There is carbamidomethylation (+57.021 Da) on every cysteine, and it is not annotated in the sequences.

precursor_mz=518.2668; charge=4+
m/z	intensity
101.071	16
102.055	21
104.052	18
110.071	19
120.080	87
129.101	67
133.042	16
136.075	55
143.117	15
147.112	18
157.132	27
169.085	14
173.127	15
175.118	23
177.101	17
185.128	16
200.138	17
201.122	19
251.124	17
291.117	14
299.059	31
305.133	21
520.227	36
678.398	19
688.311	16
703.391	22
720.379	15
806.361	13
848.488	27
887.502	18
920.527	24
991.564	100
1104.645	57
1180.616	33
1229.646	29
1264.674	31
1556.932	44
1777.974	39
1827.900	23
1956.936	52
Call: LERYDECLAVYRDLVR, probability 0.90
Elemental formula: C90H144N26O28S
Calculated mass: 2069.0364 Da
Precursor mass error: +0.8 ppm
Matched intensity: 36%
Neutral mass: 2069.038 Da
Residues whose order the peaks leave open: R3-E6, V10-V15
Peaks accounted for: 175.118: y1 +R; 920.527: y7; 991.564: y8 +A; 1104.645: y9 +L; 1264.674: y10 +C; 1827.900: y14; 1956.936: y15 +E; 806.361: b6; 102.055: immonium E; 133.042: immonium C(cam); 136.075: immonium Y

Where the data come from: Species listed for the study: Homo sapiens and Mus musculus. Sample details: method: HCD, Orbitrap MS/MS peak list (MaxQuant). The enzyme used for digestion was trypsin. Processing: isotope clusters collapsed and converted to charge 1; other peaks left as measured.